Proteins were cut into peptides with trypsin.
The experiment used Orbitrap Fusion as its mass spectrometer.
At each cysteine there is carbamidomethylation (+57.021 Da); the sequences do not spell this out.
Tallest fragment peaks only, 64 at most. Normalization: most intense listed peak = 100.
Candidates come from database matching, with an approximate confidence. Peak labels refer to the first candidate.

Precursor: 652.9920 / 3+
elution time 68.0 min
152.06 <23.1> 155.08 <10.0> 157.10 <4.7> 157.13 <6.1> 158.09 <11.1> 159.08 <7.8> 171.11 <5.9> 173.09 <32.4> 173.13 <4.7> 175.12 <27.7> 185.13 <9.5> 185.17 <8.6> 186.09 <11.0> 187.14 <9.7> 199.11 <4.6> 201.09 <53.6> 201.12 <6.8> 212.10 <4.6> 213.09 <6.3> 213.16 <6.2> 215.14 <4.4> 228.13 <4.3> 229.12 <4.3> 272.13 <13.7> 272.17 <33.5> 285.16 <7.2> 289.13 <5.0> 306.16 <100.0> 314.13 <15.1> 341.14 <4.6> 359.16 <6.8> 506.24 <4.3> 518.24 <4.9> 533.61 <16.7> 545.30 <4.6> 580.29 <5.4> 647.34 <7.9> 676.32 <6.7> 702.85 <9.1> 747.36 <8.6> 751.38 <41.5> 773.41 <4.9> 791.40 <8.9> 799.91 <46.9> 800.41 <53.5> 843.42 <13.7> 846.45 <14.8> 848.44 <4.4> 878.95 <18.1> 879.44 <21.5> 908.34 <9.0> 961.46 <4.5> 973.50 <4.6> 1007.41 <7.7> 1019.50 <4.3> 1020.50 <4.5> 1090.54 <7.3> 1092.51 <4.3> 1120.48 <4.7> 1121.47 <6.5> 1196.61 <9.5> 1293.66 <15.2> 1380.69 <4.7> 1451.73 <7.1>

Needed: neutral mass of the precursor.
First m/z − 1.00728, then × 3: 1955.954 Da.

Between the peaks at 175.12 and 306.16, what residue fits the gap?
Gap: 131.04 | Match: methionine (M) | Residue mass: 131.04

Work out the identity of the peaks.
306.16: y2, 201.09: b2, 800.41: y15++ iso1, 799.91: y15++, 751.38: y14++, 173.09: a2, 175.12: y1, 879.44: y17++ iso1, 878.95: y17++, 314.13: int. TPD, 843.42: y16++, 272.13: b3, 158.09: y1-NH3, 702.85: y13++, 791.40: y15-NH3++, 159.08: int. AS, 1090.54: y10, 359.16: b4, 213.09: int. PD, 171.11: int. VA, 289.13: y2-NH3, 518.24: y4, 341.14: b4-H2O, 199.11: int. TP, 228.13: int. VAG

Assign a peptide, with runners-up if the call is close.
* AEASPPSARPFVAGTPDMR, high

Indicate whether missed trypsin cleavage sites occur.
No missed sites.

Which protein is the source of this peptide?
Transcriptional regulator, GntR family (SPO3185, Q5LNL8, Ruegeria pomeroyi), residues 102 to 120.

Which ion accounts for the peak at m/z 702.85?
That peak, m/z 702.85, is y13++: the last 13 residues (SARPFVAGTPDMR), charge 2+.